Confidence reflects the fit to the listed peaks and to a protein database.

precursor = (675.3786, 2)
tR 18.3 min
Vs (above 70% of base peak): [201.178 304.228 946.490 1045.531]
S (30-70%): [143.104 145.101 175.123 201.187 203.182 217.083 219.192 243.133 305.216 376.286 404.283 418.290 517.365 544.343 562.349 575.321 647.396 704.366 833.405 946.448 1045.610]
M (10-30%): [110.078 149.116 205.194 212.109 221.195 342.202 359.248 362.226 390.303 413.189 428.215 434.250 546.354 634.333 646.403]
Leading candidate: (itraq8)-VLEESELAR
Match probability: 99%
Modifications: an iTRAQ 8-plex tag on the N-terminus | Calculated monoisotopic mass: 1348.7505 Da | Bond coverage: 6 of 8 | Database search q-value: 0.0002 | Neutral mass: 1348.743 Da | Order not fixed by the main ion series: S5-E6, L7-A8
Peak identities:
m/z 946.490: y8
m/z 404.283: b1
m/z 305.216: intact tag
m/z 833.405: y7
m/z 517.365: b2
m/z 575.321: y5
m/z 175.123: y1
m/z 704.366: y6
m/z 376.286: a1
m/z 359.248: y3
m/z 646.403: b3

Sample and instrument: The specimen is from Rattus norvegicus. The study looks for brain proteins altered in sepsis-associated encephalopathy in a rat model. Rats got cecal ligation and puncture (CLP) or sham surgery, whole brains were taken 24 h later, and pooled brain lysates from both groups were compared by isobaric-labelled quantitative proteomics. Recorded for this sample: strain: Sprague-Dawley; material: whole brain tissue; time: 24 h after surgery; mixed groups: cecal ligation and puncture sepsis and sham surgery. Protein digestion was performed with trypsin. Acquired on TripleTOF 5600.